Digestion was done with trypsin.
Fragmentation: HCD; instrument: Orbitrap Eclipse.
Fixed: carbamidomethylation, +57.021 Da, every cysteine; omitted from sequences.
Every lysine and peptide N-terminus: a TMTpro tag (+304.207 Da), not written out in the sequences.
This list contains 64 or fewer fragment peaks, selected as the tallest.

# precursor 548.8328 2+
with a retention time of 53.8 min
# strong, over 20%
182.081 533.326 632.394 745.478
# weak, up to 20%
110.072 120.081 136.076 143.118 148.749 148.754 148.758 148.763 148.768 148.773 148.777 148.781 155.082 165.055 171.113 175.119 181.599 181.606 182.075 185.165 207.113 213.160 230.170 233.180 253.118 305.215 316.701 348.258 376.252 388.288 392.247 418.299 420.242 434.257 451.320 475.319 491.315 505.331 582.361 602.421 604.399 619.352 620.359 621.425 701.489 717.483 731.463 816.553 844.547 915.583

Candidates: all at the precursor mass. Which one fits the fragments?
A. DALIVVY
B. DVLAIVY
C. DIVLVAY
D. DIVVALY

Answer C: DIVLVAY. b and y ions matched to peaks: 3 for A, 4 for B, 8 for C and 6 for D.

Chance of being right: 99%
Annotation:
- 182.08: y1+
- 253.12: y2+
- 420.24: b1+
- 533.33: b2+
- 632.39: b3+
- 745.48: b4+
- 844.55: b5+
- 915.58: b6+
- 392.25: a1+
- 505.33: a2+
- 604.40: a3+
- 717.48: a4+
- 816.55: a5+
- 143.12: internal VA-CO
- 171.11: internal VA
- 185.17: internal IV-CO
- 213.16: internal IV
- 136.08: imm(Y)
- 305.22: intact tag